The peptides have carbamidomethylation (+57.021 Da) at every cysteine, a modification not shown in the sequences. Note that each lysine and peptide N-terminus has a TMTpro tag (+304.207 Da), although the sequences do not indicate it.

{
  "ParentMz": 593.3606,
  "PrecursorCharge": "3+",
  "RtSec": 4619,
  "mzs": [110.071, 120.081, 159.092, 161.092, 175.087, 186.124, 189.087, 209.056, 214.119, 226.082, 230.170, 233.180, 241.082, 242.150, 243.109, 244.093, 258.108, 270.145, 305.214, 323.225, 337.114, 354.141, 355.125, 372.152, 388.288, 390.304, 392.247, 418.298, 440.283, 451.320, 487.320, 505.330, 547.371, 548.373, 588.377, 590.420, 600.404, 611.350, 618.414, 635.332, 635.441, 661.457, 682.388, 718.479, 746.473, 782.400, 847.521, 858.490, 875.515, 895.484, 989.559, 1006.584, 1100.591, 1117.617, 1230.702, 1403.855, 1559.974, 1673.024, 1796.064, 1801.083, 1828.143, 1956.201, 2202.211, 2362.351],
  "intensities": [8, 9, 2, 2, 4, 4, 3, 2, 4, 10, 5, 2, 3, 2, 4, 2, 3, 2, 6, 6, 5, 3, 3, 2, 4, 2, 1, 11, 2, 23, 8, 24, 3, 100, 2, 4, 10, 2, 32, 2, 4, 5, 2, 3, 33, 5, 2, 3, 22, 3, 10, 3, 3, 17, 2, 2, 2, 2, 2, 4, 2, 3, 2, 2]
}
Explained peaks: 451.320 -> y1, 548.373 -> y2, 661.457 -> y3, 418.298 -> b1, 505.330 -> b2, 618.414 -> b3, 746.473 -> b4, 875.515 -> b5, 989.559 -> b6, 1117.617 -> b7, 1230.702 -> b8, 487.320 -> b2-H2O, 600.404 -> b3-H2O, 858.490 -> b5-NH3, 1100.591 -> b7-NH3, 390.304 -> a1, 590.420 -> a3, 718.479 -> a4, 847.521 -> a5, 226.082 -> int(EN-H2O), 242.150 -> int(LQ), 243.109 -> int(NQ), 244.093 -> int(EN), 258.108 -> int(QE), 354.141 -> int(QEN-H2O), 372.152 -> int(QEN), 305.214 -> cleaved tag
First choice: LSLQENQLPK
Confidence in the match: 0.99
Modified residues: only the fixed ones
Explained intensity: 75%
Backbone bonds with an ion: 9 of 9
Protein match: Pleckstrin homology domain containing A1 (Plekha1, A0A8I5ZUX8)
Residues: 417-426
Protein's organism: Rattus norvegicus
Order not fixed by the main ion series: none

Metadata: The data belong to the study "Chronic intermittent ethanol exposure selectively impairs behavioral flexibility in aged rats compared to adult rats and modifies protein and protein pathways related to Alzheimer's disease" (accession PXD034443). Species sampled: Rattus norvegicus. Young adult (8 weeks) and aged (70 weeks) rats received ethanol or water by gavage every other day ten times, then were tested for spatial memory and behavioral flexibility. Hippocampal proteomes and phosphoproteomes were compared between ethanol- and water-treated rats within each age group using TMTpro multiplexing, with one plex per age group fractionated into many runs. Experimental condition: material: hippocampus; time: young adult (8 weeks old at start); tmt mix: ethanol gavage and water gavage rats; fraction: 8. Protease used: trypsin. Data acquired on Q Exactive HF.